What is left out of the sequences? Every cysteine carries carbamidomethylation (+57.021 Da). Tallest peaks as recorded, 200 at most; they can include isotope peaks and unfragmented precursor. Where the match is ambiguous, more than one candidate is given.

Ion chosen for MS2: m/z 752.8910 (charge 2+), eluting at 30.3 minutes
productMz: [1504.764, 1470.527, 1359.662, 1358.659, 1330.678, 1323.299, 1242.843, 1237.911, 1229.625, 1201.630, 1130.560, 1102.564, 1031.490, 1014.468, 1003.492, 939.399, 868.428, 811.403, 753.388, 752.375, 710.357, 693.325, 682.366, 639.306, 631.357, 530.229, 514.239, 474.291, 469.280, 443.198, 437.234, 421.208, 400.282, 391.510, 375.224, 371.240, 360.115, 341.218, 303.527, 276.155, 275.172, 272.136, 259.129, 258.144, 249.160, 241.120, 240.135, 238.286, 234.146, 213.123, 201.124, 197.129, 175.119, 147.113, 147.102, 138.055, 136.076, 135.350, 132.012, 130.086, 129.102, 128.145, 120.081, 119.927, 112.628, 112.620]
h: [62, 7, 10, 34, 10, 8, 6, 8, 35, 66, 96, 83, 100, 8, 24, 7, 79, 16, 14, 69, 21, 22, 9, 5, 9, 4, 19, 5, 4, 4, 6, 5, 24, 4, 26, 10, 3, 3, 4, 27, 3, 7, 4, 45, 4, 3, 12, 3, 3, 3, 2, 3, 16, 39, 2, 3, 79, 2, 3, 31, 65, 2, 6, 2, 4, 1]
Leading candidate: RDGNAPVTGYVVEK
Assignment confidence: firm, 99%
Lower-ranked matches: none
Modifications: none
Formula: C65H105N19O22
Matched intensity: 79%
Backbone bonds with an ion: 10 of 13
Measured neutral mass: 1503.767 Da
Peaks accounted for: y1+ = 147.113, y2+ = 276.155, y3+ = 375.224, y4+ = 474.291, b2+ = 272.136, b4+ = 443.198, b5+ = 514.239, b7+ = 710.357, b8+ = 811.403, b9+ = 868.428, b10+ = 1031.490, b11+ = 1130.560, b12+ = 1229.625, b13+ = 1358.659, y1-H2O+ = 129.102, y1-NH3+ = 130.086, y2-H2O+ = 258.144, y2-NH3+ = 259.129, y13-H2O+ = 1330.678, b7-NH3+ = 693.325, b10-NH3+ = 1014.468, a7+ = 682.366, a10+ = 1003.492, a11+ = 1102.564, a12+ = 1201.630, parent+ = 1504.764, internal PV = 197.129, internal VT = 201.124, internal VTGY = 421.208, imm Y = 136.076, b13+ isotope = 1359.662

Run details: Species: Schistosoma mansoni. Experimental condition: material: esophageal fragment; time: adult, 45 days after mouse infection. Digestion: trypsin.